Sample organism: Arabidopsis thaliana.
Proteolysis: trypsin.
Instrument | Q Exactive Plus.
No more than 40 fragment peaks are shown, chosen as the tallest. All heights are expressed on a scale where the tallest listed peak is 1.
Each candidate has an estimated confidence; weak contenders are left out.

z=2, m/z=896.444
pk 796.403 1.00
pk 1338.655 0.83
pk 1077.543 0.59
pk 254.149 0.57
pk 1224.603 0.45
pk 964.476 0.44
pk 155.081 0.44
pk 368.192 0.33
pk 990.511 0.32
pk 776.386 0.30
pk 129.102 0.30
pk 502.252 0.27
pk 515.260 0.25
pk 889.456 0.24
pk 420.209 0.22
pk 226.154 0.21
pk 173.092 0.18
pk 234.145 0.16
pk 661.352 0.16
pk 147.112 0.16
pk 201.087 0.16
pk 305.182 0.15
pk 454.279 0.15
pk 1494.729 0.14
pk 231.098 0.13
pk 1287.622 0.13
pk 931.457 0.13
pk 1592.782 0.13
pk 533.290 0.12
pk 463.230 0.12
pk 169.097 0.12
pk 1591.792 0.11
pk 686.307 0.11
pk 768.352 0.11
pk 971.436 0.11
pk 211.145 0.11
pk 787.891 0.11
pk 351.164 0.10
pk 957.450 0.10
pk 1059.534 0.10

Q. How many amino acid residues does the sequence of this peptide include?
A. 17 residues in total.

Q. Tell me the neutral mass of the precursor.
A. That works out to 1790.873 Da: (m/z − 1.00728) × 2.

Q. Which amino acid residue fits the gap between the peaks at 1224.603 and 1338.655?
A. gap=114.052; residue=asparagine (N); residue mass=114.043

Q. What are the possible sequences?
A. AEPGVNFSTLDQLDASK, 0.99

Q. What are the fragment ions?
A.
147.112  y1
234.145  y2
305.182  y3
420.209  y4
533.290  y5
661.352  y6
776.386  y7
889.456  y8
990.511  y9
1077.543  y10
1224.603  y11
1338.655  y12
1494.729  y14
1591.792  y15
796.403  y15++
201.087  b2
129.102  y1-H2O
1059.534  y10-H2O
787.891  y15-NH3++
173.092  a2
155.081  internal PG
254.149  internal PGV
368.192  internal PGVN
515.260  internal PGVNF
1592.782  y15 13C

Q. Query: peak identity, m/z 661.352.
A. Assignment for m/z 661.352: y6, i.e. the last 6 residues (QLDASK), charge 1+.

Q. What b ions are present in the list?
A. b2.

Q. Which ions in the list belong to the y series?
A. y1, y2, y3, y4, y5, y6, y7, y8, y9, y10, y11, y12, y14 and y15.

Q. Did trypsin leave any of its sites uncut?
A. Zero.